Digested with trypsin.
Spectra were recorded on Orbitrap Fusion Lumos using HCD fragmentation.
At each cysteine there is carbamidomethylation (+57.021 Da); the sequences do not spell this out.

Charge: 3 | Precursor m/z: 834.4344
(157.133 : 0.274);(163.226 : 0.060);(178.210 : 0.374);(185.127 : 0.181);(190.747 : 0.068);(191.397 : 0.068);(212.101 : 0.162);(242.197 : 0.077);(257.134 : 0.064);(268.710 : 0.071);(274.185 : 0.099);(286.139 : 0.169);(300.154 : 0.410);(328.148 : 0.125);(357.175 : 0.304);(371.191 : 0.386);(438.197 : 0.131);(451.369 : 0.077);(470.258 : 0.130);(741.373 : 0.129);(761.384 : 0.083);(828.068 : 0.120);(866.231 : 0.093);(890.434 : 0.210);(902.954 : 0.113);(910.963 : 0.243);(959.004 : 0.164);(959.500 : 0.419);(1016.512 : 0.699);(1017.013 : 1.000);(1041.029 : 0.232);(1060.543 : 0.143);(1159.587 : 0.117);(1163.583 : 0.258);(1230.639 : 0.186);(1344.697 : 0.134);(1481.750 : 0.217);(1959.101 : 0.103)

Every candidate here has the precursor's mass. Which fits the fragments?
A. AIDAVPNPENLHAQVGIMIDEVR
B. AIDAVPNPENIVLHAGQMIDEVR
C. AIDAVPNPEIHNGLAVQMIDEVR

C fits best.

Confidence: secure
Ions assigned:
mz,ion
157.133,a2
185.127,b2
212.101,internal PN
274.185,y2
286.139,internal DAV
300.154,b3
371.191,b4
438.197,internal PNPE
470.258,b5
741.373,y13++
761.384,b8-NH3
890.434,y7
910.963,y16++
1016.512,y18++
1017.013,y18++ iso1
1041.029,b20-H2O++
1060.543,y9
1230.639,y11
1344.697,y12
1481.750,y13